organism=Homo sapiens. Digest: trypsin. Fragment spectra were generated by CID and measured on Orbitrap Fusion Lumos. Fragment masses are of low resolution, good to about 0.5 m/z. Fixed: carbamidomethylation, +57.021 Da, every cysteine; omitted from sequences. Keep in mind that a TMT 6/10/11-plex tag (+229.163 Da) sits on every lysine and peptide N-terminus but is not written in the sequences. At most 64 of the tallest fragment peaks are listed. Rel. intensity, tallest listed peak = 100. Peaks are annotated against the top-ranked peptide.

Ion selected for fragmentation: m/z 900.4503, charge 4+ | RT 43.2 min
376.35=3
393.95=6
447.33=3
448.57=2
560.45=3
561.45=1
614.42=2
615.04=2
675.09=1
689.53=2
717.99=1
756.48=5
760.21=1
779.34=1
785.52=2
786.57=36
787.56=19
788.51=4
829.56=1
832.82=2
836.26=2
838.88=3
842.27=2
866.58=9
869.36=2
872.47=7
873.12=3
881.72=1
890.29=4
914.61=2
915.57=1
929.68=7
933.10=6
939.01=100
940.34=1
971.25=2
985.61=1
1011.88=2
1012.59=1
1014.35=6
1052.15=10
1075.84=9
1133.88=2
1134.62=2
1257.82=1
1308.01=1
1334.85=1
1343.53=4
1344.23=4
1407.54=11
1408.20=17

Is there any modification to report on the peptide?
Negative.

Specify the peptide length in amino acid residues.
A total of 26 residues.

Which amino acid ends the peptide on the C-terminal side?
Lysine, K.

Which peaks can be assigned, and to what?
786.57	y5
787.56	y5 M+1
1407.54	b21++
393.95	y5++
756.48	b5
560.45	y3
447.33	y2
376.35	y1
614.42	b7++
1133.88	b16++
689.53	y4
914.61	y6
561.45	y3 M+1
915.57	y6 M+1

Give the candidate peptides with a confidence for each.
AQTPENKPGHMEQDEDSCTAQPELAK [confident, 99%]

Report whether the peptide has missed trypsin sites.
Zero missed sites.

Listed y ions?
y1, y2, y3, y4, y5 and y6.

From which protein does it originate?
Protein phosphatase Slingshot homolog 2 (SSH2, Q76I76), residues 793 to 818.